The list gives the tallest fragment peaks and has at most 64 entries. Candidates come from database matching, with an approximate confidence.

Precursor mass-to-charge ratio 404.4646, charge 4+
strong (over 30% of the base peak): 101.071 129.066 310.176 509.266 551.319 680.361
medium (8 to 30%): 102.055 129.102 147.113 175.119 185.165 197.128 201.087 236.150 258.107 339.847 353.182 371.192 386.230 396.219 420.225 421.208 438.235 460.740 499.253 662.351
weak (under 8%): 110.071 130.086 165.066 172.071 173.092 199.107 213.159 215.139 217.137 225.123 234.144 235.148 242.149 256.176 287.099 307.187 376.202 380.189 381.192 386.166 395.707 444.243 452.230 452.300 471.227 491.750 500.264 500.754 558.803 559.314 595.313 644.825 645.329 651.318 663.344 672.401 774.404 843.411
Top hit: IVNGDVPESMRNKR
Certainty: near certain, 99%
Modified residues: none; Calculated monoisotopic mass: 1613.8308 Da; Precursor mass error: -0.9 ppm; Matched intensity: 30%; Backbone bonds with an ion: 7 of 13; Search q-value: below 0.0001; Protein match: Chaperone protein ClpB (clpB, B2UQD4); Protein positions: 222-235; Measured neutral mass: 1613.829 Da; Order not fixed by the main ion series: I1-V2, G4-D5, S9-K13
Identified fragments: 102.06 -> imm. E, 175.12 -> y(1), 185.17 -> a(2), 213.16 -> b(2), 287.10 -> internal NGD, 310.18 -> b(3)-NH3, 339.85 -> y(8)³⁺, 386.17 -> internal VNGD, 396.22 -> y(6)²⁺, 452.23 -> y(7)-NH3²⁺, 460.74 -> y(7)²⁺, 499.25 -> b(5), 500.26 -> y(8)-H2O²⁺, 500.75 -> y(8)-NH3²⁺, 509.27 -> y(8)²⁺, 558.80 -> y(9)²⁺, 644.83 -> y(11)²⁺, 645.33 -> y(11)²⁺+i, 774.40 -> y(6)-NH3

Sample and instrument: This sample is of Akkermansia muciniphila ATCC BAA-835 origin. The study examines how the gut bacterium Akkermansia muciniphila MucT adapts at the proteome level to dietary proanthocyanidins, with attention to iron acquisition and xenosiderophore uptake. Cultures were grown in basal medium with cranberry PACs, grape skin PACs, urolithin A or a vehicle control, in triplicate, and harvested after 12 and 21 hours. Digest: trypsin. Precursors were fragmented using HCD; instrument: Orbitrap Exploris 480.